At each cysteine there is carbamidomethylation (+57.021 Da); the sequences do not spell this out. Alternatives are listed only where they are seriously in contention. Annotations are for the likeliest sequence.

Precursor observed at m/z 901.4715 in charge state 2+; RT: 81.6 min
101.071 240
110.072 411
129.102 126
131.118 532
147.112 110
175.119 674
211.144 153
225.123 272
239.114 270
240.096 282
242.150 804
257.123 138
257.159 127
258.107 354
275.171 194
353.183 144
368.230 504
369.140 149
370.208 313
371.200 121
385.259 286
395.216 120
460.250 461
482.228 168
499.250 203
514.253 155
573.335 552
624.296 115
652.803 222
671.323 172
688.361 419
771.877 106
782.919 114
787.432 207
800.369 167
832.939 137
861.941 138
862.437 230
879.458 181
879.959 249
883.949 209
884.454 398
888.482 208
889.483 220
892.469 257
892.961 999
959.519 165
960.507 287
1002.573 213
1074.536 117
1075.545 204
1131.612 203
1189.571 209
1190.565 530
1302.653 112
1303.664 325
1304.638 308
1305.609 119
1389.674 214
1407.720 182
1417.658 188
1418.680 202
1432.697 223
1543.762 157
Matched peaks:
* 175.119 = y1 +R
* 385.259 = y3 +PI
* 1002.573 = y8
* 1131.612 = y9 +E
* 1407.720 = y11 +FE
* 832.939 = y13^2+ +TR
* 239.114 = b2 +HT
* 395.216 = b3 +R
* 671.323 = b5 +FE
* 800.369 = b6 +E
* 514.253 = b8^2+ +QV
* 1190.565 = b9 +Y
* 652.803 = b10^2+ +N
* 368.230 = y3-NH3
* 892.469 = precursor-H2O^2+
* 892.961 = precursor-NH3^2+
* 101.071 = immonium Q
* 110.072 = immonium H
Putative IDs:
- HTRFEEQVYNIPIR	0.99
Mods: none | Calculated mass: 1800.9271 Da | Precursor error: +0.7 ppm | Matched intensity: 35% | Taxon: Mus musculus | Measured neutral mass: 1800.928 Da
Looks chimeric with: LQQELDDATVDLGQQK, 2+, precursor 900.95. Ions: y1 147.112, b2 242.150, y2 275.171, b3 370.208, y4 460.250, b4 499.250, y5 573.335, y6 688.361, y7 787.432, y8 888.482, y9 959.519, y10 1074.536, y11 1189.571, y12 1302.653

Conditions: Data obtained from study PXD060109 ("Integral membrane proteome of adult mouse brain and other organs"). Organism of origin: Mus musculus. The enzyme used for digestion was trypsin.